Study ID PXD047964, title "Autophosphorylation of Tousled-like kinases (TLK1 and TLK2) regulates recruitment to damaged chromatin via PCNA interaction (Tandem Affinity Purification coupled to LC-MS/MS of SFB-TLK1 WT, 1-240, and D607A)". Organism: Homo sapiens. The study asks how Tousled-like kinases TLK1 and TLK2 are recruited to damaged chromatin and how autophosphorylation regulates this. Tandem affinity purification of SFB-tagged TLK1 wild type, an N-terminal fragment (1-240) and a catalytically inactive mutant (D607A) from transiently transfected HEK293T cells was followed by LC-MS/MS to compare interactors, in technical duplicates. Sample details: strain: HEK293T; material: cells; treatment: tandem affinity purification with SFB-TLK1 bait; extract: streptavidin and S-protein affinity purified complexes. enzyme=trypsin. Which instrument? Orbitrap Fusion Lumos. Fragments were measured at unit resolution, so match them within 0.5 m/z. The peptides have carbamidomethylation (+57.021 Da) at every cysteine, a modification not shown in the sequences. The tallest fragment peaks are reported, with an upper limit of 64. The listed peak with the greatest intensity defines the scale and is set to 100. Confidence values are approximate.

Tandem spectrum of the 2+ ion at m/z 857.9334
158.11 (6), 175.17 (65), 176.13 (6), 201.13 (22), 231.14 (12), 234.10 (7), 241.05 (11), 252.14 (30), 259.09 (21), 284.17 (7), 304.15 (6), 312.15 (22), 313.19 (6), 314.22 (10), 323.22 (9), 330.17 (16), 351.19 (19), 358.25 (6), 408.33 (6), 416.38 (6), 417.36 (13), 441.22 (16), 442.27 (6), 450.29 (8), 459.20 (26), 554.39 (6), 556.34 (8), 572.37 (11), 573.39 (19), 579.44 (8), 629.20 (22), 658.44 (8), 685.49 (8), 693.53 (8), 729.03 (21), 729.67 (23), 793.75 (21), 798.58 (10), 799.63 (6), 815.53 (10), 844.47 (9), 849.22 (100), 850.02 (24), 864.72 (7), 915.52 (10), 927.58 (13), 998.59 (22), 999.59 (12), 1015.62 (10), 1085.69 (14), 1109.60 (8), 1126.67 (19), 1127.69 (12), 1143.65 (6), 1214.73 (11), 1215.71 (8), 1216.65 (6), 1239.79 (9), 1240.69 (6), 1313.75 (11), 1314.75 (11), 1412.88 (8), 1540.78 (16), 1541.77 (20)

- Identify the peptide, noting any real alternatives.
  EEAEIQAELERLER, confident, 99%

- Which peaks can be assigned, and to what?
  y(1)-NH3 at 158.11 | y(1) at 175.17 | a(2) at 231.14 | b(2)-H2O at 241.05 | b(2) at 259.09 | y(2) at 304.15 | b(3)-H2O at 312.15 | b(3) at 330.17 | y(3) at 417.36 | b(4)-H2O at 441.22 | b(4)-H2O iso1 at 442.27 | b(4) at 459.20 | b(5)-H2O at 554.39 | y(4)-NH3 at 556.34 | b(5) or y(9)(2+) at 572.37 | y(4) at 573.39 | y(10)(2+) at 629.20 | y(5)-NH3 at 685.49 | y(11)(2+) at 693.53 | y(12)(2+) at 729.03 | y(13)(2+) at 793.75 | y(6)-NH3 at 798.58 | y(6)-NH3 iso1 at 799.63 | y(6) at 815.53 | prec-H2O(2+) at 849.22 | y(7)-NH3 at 927.58 | y(8)-NH3 at 998.59 | y(8)-NH3 iso1 at 999.59 | y(8) at 1015.62 | y(9)-NH3 at 1126.67 | y(9)-NH3 iso1 at 1127.69 | y(9) at 1143.65 | y(10)-NH3 at 1239.79 | y(10)-NH3 iso1 at 1240.69 | b(13) at 1540.78